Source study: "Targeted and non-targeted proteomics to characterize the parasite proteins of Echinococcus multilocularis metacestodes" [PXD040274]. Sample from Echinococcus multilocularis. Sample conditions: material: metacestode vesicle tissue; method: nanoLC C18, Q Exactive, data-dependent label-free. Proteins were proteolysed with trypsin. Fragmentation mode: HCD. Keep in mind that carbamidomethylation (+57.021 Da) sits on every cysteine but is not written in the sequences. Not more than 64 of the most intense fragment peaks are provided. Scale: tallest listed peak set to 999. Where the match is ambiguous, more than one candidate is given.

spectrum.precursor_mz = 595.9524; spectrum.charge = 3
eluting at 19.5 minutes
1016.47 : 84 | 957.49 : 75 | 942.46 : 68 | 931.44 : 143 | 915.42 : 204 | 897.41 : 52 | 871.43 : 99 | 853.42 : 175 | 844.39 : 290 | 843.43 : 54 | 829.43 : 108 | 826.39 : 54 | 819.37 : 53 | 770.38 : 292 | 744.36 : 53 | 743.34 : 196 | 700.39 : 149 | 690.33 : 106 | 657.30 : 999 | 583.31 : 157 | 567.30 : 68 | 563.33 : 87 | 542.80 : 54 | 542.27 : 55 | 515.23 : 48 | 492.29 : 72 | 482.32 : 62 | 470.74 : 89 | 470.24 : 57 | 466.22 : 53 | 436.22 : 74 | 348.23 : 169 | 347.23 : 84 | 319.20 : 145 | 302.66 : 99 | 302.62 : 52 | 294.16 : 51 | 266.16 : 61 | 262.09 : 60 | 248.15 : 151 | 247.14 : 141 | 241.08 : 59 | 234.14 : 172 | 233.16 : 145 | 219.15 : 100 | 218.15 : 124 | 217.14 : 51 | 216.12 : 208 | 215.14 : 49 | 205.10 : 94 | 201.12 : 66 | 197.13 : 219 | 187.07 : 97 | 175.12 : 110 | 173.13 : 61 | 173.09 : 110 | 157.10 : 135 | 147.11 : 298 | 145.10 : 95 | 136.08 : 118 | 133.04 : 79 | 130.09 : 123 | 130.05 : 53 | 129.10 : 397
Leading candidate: VRDNGDLTATCTYTAK
P(correct): 99%
Mods: only the fixed ones
Elemental formula: C73H120N22O28S
Precursor error: -0.5 ppm
Matched intensity: 58%
Species: Echinococcus multilocularis
Measured neutral mass: 1784.835 Da
Order not shown by the fragments: V1-G5, T12-Y13
Fragment annotation: b6 657.30; y1-H2O 129.10; y1 147.11; b7 770.38; y7 844.39; int LT-H2O 197.13; y8 915.42; y6 743.34; b8-H2O 853.42; y5 583.31; y3 319.20; y2 218.15; y1-NH3 130.09; imm Y 136.08; int TA 173.09; b8 871.43; int TA-CO 145.10; y9 1016.47; imm C(cam) 133.04; b8(2+) 436.22; b9 942.46; y2-NH3 201.12; int TC 262.09; b5 542.27; a8 843.43; y7-H2O 826.39; y8-H2O 897.41; int LT 215.14
Probably mixed in: TMQEHAAVFR [z=2] - y1 175.12; y4 492.29; y5 563.33; y6 700.39; y8 957.49